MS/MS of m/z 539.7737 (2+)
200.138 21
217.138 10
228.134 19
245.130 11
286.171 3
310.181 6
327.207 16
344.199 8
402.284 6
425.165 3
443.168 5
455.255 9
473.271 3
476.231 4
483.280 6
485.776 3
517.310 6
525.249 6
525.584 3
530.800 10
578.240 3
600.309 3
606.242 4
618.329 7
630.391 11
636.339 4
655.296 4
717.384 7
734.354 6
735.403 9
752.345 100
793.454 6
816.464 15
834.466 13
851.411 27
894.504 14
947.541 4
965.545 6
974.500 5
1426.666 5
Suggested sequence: NLVPDTEYK (very high, 98%)
Elemental formula: C48H75N11O17
Theoretical neutral mass: 1077.5342 Da
Peak assignments: a2 = 200.138 | b2 = 228.134 | y2 = 310.181 | b3 = 327.207 | internal-PDTEY = 606.242 | y5 = 655.296 | y6 = 752.345 | y7 = 851.411

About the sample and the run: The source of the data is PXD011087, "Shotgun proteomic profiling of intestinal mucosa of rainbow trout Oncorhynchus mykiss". Sample source (organism): Oncorhynchus mykiss. Posterior intestinal mucosa scraped, pooled from 3 fish, lysed in urea/thiourea/CHAPS buffer, FASP digestion with trypsin/Lys-C, iRT peptides spiked; microflow C18 LC on TripleTOF 5600+, information-dependent acquisition (Top-40) for library, SWATH for quantification. Sample details: material: posterior intestinal mucosa; treatment: mock exposure (sterile tryptic soya broth); time: 3 days post exposure; extract: FASP tryptic digest. The digest was prepared with trypsin. The experiment used TripleTOF 5600 as its mass spectrometer.